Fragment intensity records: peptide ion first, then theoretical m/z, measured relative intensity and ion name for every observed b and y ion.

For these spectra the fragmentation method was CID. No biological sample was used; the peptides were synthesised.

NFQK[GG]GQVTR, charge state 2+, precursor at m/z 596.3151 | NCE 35
m/z: 175.119; h: 40; annotation: y1
m/z: 262.119; h: 90; annotation: b2
m/z: 276.167; h: 300; annotation: y2
m/z: 316.661; h: 20; annotation: b4²⁺
m/z: 375.235; h: 250; annotation: y3
m/z: 390.177; h: 190; annotation: b3
m/z: 401.730; h: 30; annotation: y6²⁺
m/z: 458.735; h: 10; annotation: b7²⁺
m/z: 465.759; h: 400; annotation: y7²⁺
m/z: 503.294; h: 140; annotation: y4
m/z: 509.259; h: 20; annotation: b8²⁺
m/z: 539.294; h: 960; annotation: y8²⁺
m/z: 560.315; h: 1000; annotation: y5
m/z: 632.315; h: 190; annotation: b4
m/z: 689.337; h: 50; annotation: b5
m/z: 802.453; h: 580; annotation: y6
m/z: 817.395; h: 110; annotation: b6
m/z: 916.464; h: 160; annotation: b7
m/z: 930.512; h: 350; annotation: y7
m/z: 1017.511; h: 110; annotation: b8
m/z: 1077.580; h: 10; annotation: y8

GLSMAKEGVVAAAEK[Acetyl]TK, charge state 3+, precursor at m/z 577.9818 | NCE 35
m/z: 171.113; h: 10; annotation: b2
m/z: 248.160; h: 50; annotation: y2
m/z: 258.145; h: 70; annotation: b3
m/z: 274.158; h: 20; annotation: y4²⁺
m/z: 309.676; h: 40; annotation: y5²⁺
m/z: 345.195; h: 60; annotation: y6²⁺
m/z: 359.184; h: 50; annotation: b7²⁺
m/z: 380.714; h: 160; annotation: y7²⁺
m/z: 387.694; h: 60; annotation: b8²⁺
m/z: 389.185; h: 80; annotation: b4
m/z: 418.266; h: 250; annotation: y3
m/z: 430.248; h: 290; annotation: y8²⁺
m/z: 437.229; h: 80; annotation: b9²⁺
m/z: 460.222; h: 80; annotation: b5
m/z: 479.782; h: 50; annotation: y9²⁺
m/z: 486.763; h: 320; annotation: b10²⁺
m/z: 508.293; h: 130; annotation: y10²⁺
m/z: 522.281; h: 770; annotation: b11²⁺
m/z: 547.309; h: 510; annotation: y4
m/z: 557.800; h: 1000; annotation: b12²⁺
m/z: 572.814; h: 140; annotation: y11²⁺
m/z: 588.317; h: 90; annotation: b6
m/z: 593.318; h: 180; annotation: b13²⁺
m/z: 618.346; h: 530; annotation: y5
m/z: 636.862; h: 30; annotation: y12²⁺
m/z: 657.840; h: 260; annotation: b14²⁺
m/z: 672.380; h: 90; annotation: y13²⁺
m/z: 689.383; h: 590; annotation: y6
m/z: 717.360; h: 100; annotation: b7
m/z: 737.900; h: 70; annotation: y14²⁺
m/z: 742.893; h: 150; annotation: b15²⁺
m/z: 760.420; h: 310; annotation: y7
m/z: 781.416; h: 210; annotation: y15²⁺
m/z: 793.416; h: 410; annotation: b16²⁺
m/z: 837.958; h: 100; annotation: y16²⁺
m/z: 859.488; h: 40; annotation: y8
m/z: 873.450; h: 200; annotation: b9
m/z: 972.518; h: 180; annotation: b10
m/z: 1015.578; h: 40; annotation: y10
m/z: 1043.555; h: 30; annotation: b11
m/z: 1185.630; h: 10; annotation: b13

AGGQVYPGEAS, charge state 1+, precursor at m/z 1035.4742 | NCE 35
m/z: 460.204; h: 860; annotation: y5
m/z: 576.278; h: 270; annotation: b6
m/z: 623.267; h: 520; annotation: y6
m/z: 673.330; h: 30; annotation: b7
m/z: 722.336; h: 40; annotation: y7
m/z: 730.352; h: 50; annotation: b8
m/z: 859.394; h: 540; annotation: b9
m/z: 907.416; h: 30; annotation: y9
m/z: 930.432; h: 1000; annotation: b10

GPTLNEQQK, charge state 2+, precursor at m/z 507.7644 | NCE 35
m/z: 147.113; h: 24; annotation: y1
m/z: 155.081; h: 49; annotation: b2
m/z: 256.129; h: 146; annotation: b3
m/z: 275.171; h: 73; annotation: y2
m/z: 323.661; h: 49; annotation: y5²⁺
m/z: 369.213; h: 146; annotation: b4
m/z: 380.203; h: 49; annotation: y6²⁺
m/z: 403.230; h: 122; annotation: y3
m/z: 430.727; h: 171; annotation: y7²⁺
m/z: 479.254; h: 171; annotation: y8²⁺
m/z: 483.256; h: 317; annotation: b5
m/z: 532.273; h: 293; annotation: y4
m/z: 612.299; h: 98; annotation: b6
m/z: 646.315; h: 1000; annotation: y5
m/z: 740.357; h: 73; annotation: b7
m/z: 759.400; h: 439; annotation: y6
m/z: 860.447; h: 268; annotation: y7
m/z: 868.416; h: 122; annotation: b8

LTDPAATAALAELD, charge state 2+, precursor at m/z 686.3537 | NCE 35
m/z: 247.129; h: 178; annotation: y2
m/z: 330.166; h: 67; annotation: b3
m/z: 376.171; h: 178; annotation: y3
m/z: 427.219; h: 89; annotation: b4
m/z: 447.209; h: 266; annotation: y4
m/z: 498.256; h: 200; annotation: b5
m/z: 560.293; h: 333; annotation: y5
m/z: 569.293; h: 755; annotation: b6
m/z: 631.330; h: 1000; annotation: y6
m/z: 670.341; h: 1000; annotation: b7
m/z: 702.367; h: 578; annotation: y7
m/z: 741.378; h: 311; annotation: b8
m/z: 803.415; h: 578; annotation: y8
m/z: 812.415; h: 289; annotation: b9
m/z: 874.452; h: 133; annotation: y9
m/z: 925.499; h: 489; annotation: b10
m/z: 996.536; h: 533; annotation: b11
m/z: 1042.542; h: 44; annotation: y11
m/z: 1125.579; h: 422; annotation: b12

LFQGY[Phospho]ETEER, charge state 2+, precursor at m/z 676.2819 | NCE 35
m/z: 261.160; h: 150; annotation: b2
m/z: 304.162; h: 120; annotation: y2
m/z: 332.151; h: 10; annotation: y5²⁺
m/z: 389.218; h: 140; annotation: b3
m/z: 433.204; h: 100; annotation: y3
m/z: 446.240; h: 40; annotation: b4
m/z: 453.666; h: 10; annotation: y6²⁺
m/z: 534.252; h: 110; annotation: y4
m/z: 546.206; h: 1000; annotation: y8²⁺
m/z: 619.740; h: 320; annotation: y9²⁺
m/z: 663.294; h: 160; annotation: y5
m/z: 689.269; h: 60; annotation: b5
m/z: 818.312; h: 40; annotation: b6
m/z: 906.324; h: 180; annotation: y6
m/z: 919.360; h: 30; annotation: b7
m/z: 963.346; h: 980; annotation: y7
m/z: 1048.402; h: 60; annotation: b8
m/z: 1091.404; h: 30; annotation: y8
m/z: 1177.445; h: 70; annotation: b9

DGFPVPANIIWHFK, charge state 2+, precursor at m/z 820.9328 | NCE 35
m/z: 294.181; h: 20; annotation: y2
m/z: 320.124; h: 30; annotation: b3
m/z: 417.177; h: 40; annotation: b4
m/z: 431.240; h: 30; annotation: y3
m/z: 516.245; h: 80; annotation: b5
m/z: 563.314; h: 470; annotation: y9²⁺
m/z: 613.298; h: 10; annotation: b6
m/z: 617.319; h: 100; annotation: y4
m/z: 661.374; h: 840; annotation: y11²⁺
m/z: 730.404; h: 70; annotation: y5
m/z: 734.909; h: 110; annotation: y12²⁺
m/z: 763.419; h: 260; annotation: y13²⁺
m/z: 843.488; h: 20; annotation: y6
m/z: 911.462; h: 20; annotation: b9
m/z: 957.531; h: 50; annotation: y7
m/z: 1024.546; h: 30; annotation: b10
m/z: 1028.568; h: 30; annotation: y8
m/z: 1125.620; h: 1000; annotation: y9
m/z: 1210.625; h: 20; annotation: b11
m/z: 1224.689; h: 40; annotation: y10
m/z: 1321.742; h: 190; annotation: y11
m/z: 1347.684; h: 30; annotation: b12
m/z: 1494.753; h: 10; annotation: b13

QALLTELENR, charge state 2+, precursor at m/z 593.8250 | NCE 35
m/z: 200.103; h: 50; annotation: b2
m/z: 289.162; h: 175; annotation: y2
m/z: 313.187; h: 175; annotation: b3
m/z: 381.193; h: 175; annotation: y6²⁺
m/z: 418.204; h: 250; annotation: y3
m/z: 426.271; h: 125; annotation: b4
m/z: 437.735; h: 50; annotation: y7²⁺
m/z: 494.277; h: 75; annotation: y8²⁺
m/z: 527.319; h: 50; annotation: b5
m/z: 531.289; h: 350; annotation: y4
m/z: 656.361; h: 25; annotation: b6
m/z: 660.331; h: 425; annotation: y5
m/z: 761.379; h: 1000; annotation: y6
m/z: 769.445; h: 50; annotation: b7
m/z: 874.463; h: 325; annotation: y7
m/z: 898.488; h: 50; annotation: b8
m/z: 987.547; h: 200; annotation: y8
m/z: 1012.531; h: 50; annotation: b9

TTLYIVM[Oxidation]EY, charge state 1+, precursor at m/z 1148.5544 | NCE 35
m/z: 458.159; h: 140; annotation: y3
m/z: 479.250; h: 50; annotation: b4
m/z: 557.228; h: 310; annotation: y4
m/z: 592.334; h: 130; annotation: b5
m/z: 670.312; h: 180; annotation: y5
m/z: 691.403; h: 310; annotation: b6
m/z: 833.375; h: 290; annotation: y6
m/z: 838.438; h: 280; annotation: b7
m/z: 946.459; h: 170; annotation: y7
m/z: 967.480; h: 1000; annotation: b8

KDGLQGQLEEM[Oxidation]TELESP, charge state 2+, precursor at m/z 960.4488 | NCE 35
m/z: 414.235; h: 20; annotation: b4
m/z: 542.293; h: 30; annotation: b5
m/z: 599.315; h: 20; annotation: b6
m/z: 727.373; h: 50; annotation: b7
m/z: 738.338; h: 40; annotation: b13²⁺
m/z: 794.880; h: 120; annotation: b14²⁺
m/z: 822.355; h: 20; annotation: y7
m/z: 840.457; h: 70; annotation: b8
m/z: 859.401; h: 420; annotation: b15²⁺
m/z: 902.917; h: 1000; annotation: b16²⁺
m/z: 951.398; h: 150; annotation: y8
m/z: 969.500; h: 50; annotation: b9
m/z: 1080.440; h: 30; annotation: y9
m/z: 1098.543; h: 30; annotation: b10
m/z: 1193.524; h: 10; annotation: y10
m/z: 1245.578; h: 40; annotation: b11
m/z: 1346.626; h: 20; annotation: b12
m/z: 1378.604; h: 20; annotation: y12
m/z: 1475.668; h: 70; annotation: b13
m/z: 1588.752; h: 40; annotation: b14
m/z: 1717.795; h: 30; annotation: b15

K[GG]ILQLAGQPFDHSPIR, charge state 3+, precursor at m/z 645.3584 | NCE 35
m/z: 305.177; h: 20; annotation: y5²⁺
m/z: 356.229; h: 90; annotation: b2
m/z: 385.256; h: 50; annotation: y3
m/z: 391.250; h: 20; annotation: b6²⁺
m/z: 469.313; h: 120; annotation: b3
m/z: 472.288; h: 70; annotation: y4
m/z: 483.790; h: 20; annotation: b8²⁺
m/z: 484.751; h: 240; annotation: y8²⁺
m/z: 532.317; h: 20; annotation: b9²⁺
m/z: 548.780; h: 10; annotation: y9²⁺
m/z: 577.291; h: 120; annotation: y10²⁺
m/z: 597.372; h: 60; annotation: b4
m/z: 605.851; h: 30; annotation: b10²⁺
m/z: 609.347; h: 90; annotation: y5
m/z: 612.810; h: 250; annotation: y11²⁺
m/z: 663.364; h: 20; annotation: b11²⁺
m/z: 669.352; h: 150; annotation: y12²⁺
m/z: 710.456; h: 80; annotation: b5
m/z: 724.374; h: 150; annotation: y6
m/z: 731.894; h: 30; annotation: b12²⁺
m/z: 733.381; h: 140; annotation: y13²⁺
m/z: 775.410; h: 30; annotation: b13²⁺
m/z: 781.493; h: 140; annotation: b6
m/z: 789.923; h: 1000; annotation: y14²⁺
m/z: 823.936; h: 20; annotation: b14²⁺
m/z: 838.515; h: 30; annotation: b7
m/z: 846.465; h: 140; annotation: y15²⁺
m/z: 871.442; h: 40; annotation: y7
m/z: 880.478; h: 30; annotation: b15²⁺
m/z: 966.573; h: 70; annotation: b8
m/z: 968.495; h: 190; annotation: y8
m/z: 1153.575; h: 10; annotation: y10